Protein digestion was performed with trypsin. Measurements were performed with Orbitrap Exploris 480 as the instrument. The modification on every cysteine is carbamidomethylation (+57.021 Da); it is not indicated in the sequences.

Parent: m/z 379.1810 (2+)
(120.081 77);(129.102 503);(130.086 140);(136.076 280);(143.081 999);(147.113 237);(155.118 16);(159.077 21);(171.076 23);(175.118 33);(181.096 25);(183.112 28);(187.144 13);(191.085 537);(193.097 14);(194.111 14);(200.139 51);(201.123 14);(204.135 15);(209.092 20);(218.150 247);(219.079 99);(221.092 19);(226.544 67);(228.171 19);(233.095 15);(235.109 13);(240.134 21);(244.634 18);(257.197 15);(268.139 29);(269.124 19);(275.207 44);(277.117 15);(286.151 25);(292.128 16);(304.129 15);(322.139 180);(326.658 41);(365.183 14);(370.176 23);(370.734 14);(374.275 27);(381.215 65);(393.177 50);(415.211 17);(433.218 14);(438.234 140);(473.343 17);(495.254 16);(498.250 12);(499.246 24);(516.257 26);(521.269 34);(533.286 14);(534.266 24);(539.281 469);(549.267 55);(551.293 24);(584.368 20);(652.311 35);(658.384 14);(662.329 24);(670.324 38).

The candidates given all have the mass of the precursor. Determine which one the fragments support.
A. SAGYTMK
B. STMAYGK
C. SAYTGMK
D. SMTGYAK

D; SMTGYAK. b and y ions with a match: 3 for A, 4 for B, 4 for C and 7 for D.

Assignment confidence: 99%
Matched peaks: y1 at 147.113; y2 at 218.150; y3 at 381.215; y4 at 438.234; y5 at 539.281; y6 at 670.324; b2 at 219.079; y1-H2O at 129.102; y1-NH3 at 130.086; y2-H2O at 200.139; y2-NH3 at 201.123; y5-H2O at 521.269; y6-H2O at 652.311; y6-H2O++ at 326.658; a2 at 191.085; parent-H2O++ at 370.176; int. TG at 159.077; int. GY-CO at 193.097; int. GY at 221.092; int. MT at 233.095; int. YA at 235.109; int. GYA at 292.128; int. TGY-H2O at 304.129; int. TGY at 322.139; int. TGYA at 393.177; immonium Y at 136.076
Probably co-isolated: ERFTQVVKK/3 at m/z 378.89, with y2 at 275.207; b2 at 286.151; y3 at 374.275; b3 at 433.218; y4 at 473.343; b4 at 534.266; b5 at 662.329